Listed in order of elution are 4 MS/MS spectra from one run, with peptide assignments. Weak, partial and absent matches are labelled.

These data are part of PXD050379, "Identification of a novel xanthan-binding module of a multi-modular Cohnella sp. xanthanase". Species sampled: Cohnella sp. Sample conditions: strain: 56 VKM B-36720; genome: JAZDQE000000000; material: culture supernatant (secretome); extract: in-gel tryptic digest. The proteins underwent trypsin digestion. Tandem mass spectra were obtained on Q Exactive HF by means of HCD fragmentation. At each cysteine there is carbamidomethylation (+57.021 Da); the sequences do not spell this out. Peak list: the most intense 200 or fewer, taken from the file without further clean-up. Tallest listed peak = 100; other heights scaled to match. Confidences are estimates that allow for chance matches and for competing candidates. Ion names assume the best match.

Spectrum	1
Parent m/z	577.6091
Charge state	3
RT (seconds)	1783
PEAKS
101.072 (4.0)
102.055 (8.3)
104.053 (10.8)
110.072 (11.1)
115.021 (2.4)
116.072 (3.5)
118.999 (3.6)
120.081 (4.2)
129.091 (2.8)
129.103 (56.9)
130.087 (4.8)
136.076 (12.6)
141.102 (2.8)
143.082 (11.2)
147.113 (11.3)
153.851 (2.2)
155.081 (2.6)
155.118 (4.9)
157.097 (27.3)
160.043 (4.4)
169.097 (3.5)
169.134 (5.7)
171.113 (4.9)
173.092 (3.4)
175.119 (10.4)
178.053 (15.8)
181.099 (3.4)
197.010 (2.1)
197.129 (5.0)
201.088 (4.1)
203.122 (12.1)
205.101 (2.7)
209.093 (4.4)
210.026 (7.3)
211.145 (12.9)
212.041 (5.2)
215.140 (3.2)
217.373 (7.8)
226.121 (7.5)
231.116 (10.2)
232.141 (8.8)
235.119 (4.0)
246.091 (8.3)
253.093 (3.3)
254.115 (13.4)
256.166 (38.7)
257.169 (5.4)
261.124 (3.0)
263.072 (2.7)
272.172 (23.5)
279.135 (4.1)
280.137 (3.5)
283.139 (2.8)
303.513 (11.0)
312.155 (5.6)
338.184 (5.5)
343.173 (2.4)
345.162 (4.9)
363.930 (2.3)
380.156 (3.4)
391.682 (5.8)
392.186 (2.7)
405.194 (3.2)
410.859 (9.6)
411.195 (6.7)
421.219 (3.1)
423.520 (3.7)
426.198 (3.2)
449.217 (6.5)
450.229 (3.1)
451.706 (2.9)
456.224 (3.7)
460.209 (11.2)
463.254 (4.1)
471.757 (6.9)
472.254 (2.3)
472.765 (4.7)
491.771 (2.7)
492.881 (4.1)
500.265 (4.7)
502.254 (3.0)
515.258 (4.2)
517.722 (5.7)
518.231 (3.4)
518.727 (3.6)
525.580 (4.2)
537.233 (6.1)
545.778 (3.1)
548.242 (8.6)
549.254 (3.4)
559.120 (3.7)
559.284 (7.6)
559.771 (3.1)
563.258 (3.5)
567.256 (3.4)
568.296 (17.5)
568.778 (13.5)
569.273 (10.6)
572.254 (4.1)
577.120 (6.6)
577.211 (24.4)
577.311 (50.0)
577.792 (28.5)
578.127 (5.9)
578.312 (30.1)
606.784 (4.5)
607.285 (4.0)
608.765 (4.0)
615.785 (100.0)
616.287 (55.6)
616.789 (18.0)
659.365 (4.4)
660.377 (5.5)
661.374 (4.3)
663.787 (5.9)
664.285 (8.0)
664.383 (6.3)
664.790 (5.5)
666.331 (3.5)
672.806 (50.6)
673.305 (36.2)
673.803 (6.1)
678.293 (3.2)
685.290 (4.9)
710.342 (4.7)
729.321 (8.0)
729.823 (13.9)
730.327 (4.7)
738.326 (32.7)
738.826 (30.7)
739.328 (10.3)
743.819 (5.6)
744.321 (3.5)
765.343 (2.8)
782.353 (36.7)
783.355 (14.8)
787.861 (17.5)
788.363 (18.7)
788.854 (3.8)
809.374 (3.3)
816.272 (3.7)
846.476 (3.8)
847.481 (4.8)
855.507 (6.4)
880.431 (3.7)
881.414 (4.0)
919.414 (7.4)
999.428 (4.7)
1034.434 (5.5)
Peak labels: none
Peptide candidates: no peptide assigned
Measured neutral mass: 1729.805 Da

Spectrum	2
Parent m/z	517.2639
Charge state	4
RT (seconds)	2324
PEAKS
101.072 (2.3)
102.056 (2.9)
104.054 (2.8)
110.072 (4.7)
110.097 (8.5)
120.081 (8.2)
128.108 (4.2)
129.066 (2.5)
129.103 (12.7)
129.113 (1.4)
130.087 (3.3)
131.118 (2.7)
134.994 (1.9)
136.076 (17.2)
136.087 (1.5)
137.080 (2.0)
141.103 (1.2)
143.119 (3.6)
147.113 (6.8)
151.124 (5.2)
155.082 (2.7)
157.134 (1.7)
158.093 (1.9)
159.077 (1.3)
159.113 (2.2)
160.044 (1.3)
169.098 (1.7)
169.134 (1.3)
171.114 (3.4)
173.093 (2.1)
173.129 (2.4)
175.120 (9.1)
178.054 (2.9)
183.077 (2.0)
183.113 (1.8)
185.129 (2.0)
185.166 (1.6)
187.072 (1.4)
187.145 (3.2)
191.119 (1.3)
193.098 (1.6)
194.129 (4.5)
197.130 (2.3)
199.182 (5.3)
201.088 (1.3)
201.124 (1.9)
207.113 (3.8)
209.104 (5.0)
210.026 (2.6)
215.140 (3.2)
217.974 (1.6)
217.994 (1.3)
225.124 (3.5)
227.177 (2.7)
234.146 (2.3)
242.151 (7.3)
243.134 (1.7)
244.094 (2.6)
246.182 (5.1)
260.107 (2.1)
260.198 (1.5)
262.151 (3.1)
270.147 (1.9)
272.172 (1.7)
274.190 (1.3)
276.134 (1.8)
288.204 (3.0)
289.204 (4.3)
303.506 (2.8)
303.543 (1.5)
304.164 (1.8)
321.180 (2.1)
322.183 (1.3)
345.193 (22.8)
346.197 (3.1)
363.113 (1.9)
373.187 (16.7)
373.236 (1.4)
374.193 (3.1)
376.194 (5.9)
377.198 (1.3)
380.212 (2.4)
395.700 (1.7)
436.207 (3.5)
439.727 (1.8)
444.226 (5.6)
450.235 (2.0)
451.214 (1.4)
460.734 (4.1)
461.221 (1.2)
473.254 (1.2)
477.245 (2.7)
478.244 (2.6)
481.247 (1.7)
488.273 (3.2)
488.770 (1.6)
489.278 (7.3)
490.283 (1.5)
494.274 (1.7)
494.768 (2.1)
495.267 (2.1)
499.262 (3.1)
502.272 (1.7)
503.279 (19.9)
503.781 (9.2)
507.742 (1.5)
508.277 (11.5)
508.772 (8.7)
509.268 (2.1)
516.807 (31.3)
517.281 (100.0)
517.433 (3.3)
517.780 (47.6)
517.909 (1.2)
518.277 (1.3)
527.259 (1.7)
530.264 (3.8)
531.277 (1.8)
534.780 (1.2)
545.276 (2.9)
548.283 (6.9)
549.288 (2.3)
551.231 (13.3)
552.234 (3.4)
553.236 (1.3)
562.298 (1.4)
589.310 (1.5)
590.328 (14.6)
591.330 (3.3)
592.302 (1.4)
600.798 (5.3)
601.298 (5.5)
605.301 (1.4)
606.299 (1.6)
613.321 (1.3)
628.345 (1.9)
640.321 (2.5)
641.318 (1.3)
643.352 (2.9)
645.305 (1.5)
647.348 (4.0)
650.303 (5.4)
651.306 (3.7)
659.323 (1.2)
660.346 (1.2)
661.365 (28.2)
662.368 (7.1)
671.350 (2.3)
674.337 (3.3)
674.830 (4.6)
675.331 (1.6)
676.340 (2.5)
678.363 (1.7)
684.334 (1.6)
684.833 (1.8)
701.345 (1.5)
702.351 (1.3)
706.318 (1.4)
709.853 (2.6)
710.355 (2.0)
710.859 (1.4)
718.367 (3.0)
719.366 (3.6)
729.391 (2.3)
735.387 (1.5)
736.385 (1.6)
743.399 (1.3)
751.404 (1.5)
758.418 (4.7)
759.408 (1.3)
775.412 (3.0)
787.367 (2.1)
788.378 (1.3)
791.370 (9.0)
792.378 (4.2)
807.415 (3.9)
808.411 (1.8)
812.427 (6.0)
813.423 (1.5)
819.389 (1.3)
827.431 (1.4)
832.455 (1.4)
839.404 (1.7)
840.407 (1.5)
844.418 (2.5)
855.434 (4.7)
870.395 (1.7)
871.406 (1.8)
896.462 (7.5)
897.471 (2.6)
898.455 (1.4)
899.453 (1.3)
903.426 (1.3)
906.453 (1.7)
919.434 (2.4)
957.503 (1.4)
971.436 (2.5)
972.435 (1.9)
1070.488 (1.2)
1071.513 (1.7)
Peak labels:
immonium Q	101.07
immonium E	102.06
immonium F	120.08
immonium R	129.11
immonium Y	136.08
immonium Y isotope	137.08
y1-NH3	158.09
y1	175.12
y2	304.16
y17^4+	444.23
b5	477.25
y4	530.26
y9-NH3^2+	534.78
b6	548.28
b6 isotope	549.29
y10^2+	600.80
y5	601.30
b7	647.35
y11^2+	674.34
y12-NH3^2+	701.35
y12^2+	709.85
y12^2+ isotope	710.36
y12^2+ 2nd isotope	710.86
y6	729.39
b15-H2O^2+	759.41
y7	844.42
y8	957.50
Peptide candidates: {"KYGGAAVAFDQIDKAPEER picked at isotope +1": "highly likely"}
Modified residues: none
Monoisotopic mass: 2064.0276 Da
Measured neutral mass: 2065.026 Da (M+1 peak)

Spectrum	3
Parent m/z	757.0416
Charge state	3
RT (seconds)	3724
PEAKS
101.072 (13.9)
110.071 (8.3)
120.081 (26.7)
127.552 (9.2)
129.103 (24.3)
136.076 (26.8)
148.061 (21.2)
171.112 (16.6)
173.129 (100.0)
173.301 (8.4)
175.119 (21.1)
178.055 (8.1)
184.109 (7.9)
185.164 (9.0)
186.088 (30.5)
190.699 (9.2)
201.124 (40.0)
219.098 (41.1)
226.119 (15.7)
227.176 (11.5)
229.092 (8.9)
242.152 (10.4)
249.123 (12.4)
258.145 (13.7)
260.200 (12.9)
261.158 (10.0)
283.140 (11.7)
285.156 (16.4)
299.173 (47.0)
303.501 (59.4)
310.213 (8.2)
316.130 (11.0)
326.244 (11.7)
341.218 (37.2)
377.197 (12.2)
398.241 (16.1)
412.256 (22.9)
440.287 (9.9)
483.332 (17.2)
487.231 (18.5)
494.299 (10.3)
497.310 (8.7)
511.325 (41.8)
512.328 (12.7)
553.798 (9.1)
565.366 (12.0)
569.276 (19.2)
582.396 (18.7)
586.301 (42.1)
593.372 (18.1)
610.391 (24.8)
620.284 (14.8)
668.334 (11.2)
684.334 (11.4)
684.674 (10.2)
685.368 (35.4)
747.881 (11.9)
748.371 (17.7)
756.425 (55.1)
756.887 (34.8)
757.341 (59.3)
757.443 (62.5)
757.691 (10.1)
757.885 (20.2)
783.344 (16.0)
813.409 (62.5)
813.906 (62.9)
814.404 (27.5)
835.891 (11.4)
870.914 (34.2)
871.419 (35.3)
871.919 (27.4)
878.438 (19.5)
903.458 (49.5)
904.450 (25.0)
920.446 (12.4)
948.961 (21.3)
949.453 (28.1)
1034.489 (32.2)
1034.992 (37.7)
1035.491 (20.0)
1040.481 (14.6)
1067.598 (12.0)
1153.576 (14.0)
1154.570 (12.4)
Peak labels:
immonium F	120.08
immonium Y	136.08
a2	173.13
y1	175.12
b2	201.12
int. GNG	229.09
b3	258.15
int. LGN	285.16
y3	377.20
y6	620.28
y7	783.34
y14^2+	813.41
y14^2+ isotope	813.91
y14^2+ 2nd isotope	814.40
y15^2+	870.91
y15^2+ isotope	871.42
y15^2+ 2nd isotope	871.92
y16^2+	920.45
y17^2+	948.96
y19^2+	1034.49
y19^2+ isotope	1034.99
y19^2+ 2nd isotope	1035.49
y9	1040.48
y10	1153.58
y10 isotope	1154.57
Peptide candidates: {"SLGNGVDPFEVIEKYGADAMR picked at isotope +1": "almost certain"}
Modified residues: none
Monoisotopic mass: 2267.0892 Da
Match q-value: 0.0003
Measured neutral mass: 2268.103 Da (M+1 peak)

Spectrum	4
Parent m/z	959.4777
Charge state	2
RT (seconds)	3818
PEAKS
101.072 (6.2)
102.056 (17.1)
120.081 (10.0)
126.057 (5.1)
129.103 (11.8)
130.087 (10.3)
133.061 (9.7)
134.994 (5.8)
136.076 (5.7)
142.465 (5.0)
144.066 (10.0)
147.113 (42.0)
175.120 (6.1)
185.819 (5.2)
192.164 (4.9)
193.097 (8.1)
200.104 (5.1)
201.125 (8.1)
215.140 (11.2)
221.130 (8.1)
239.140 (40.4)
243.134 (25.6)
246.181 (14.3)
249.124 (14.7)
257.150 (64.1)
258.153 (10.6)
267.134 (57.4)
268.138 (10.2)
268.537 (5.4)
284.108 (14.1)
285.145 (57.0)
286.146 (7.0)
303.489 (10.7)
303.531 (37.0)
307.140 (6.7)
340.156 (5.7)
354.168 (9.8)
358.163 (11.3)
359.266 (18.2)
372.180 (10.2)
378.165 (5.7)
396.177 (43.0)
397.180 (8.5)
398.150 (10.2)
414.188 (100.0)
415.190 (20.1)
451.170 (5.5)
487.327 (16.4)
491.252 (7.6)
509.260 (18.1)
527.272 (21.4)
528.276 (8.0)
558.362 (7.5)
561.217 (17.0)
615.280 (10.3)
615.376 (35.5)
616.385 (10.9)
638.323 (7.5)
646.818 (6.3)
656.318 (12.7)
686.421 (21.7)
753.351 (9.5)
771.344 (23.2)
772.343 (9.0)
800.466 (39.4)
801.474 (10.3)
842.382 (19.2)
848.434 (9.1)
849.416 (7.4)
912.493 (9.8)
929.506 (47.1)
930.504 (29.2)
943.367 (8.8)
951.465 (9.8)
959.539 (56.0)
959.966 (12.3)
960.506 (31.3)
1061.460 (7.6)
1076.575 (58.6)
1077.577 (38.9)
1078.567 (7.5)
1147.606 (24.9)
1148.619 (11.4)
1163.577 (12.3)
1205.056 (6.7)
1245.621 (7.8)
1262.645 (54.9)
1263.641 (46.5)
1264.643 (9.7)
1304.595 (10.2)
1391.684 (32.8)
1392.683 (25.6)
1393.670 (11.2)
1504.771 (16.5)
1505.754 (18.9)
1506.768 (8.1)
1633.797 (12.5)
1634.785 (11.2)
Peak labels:
immonium Q	101.07
immonium E	102.06
immonium F	120.08
y1-H2O	129.10
y1-NH3	130.09
a1	144.07
y1	147.11
int. AQ	200.10
int. IE-CO	215.14
int. IE	243.13
y2	246.18
a2	257.15
a2 isotope	258.15
b2-H2O	267.13
b2-H2O isotope	268.14
b2	285.15
b2 isotope	286.15
int. ELE-H2O	354.17
int. LED	358.16
y3	359.27
int. ELE	372.18
b3-H2O	396.18
b3-H2O isotope	397.18
b3	414.19
b3 isotope	415.19
y4	487.33
b4-H2O	509.26
b4	527.27
b4 isotope	528.28
y5	558.36
y6	615.38
y6 isotope	616.39
b5	656.32
y7	686.42
b6	771.34
b6 isotope	772.34
y8	800.47
y8 isotope	801.47
b7	842.38
y9-NH3	912.49
y9	929.51
y9 isotope	930.50
y10	1076.58
y10 isotope	1077.58
y11	1147.61
y11 isotope	1148.62
y12-NH3	1245.62
y12	1262.65
y12 isotope	1263.64
y12 2nd isotope	1264.64
y13	1391.68
y13 isotope	1392.68
y14	1504.77
y15	1633.80
Peptide candidates: {"(ac)-EIELEDAFENAGAQLVK": "about even"}
Measured neutral mass: 1916.941 Da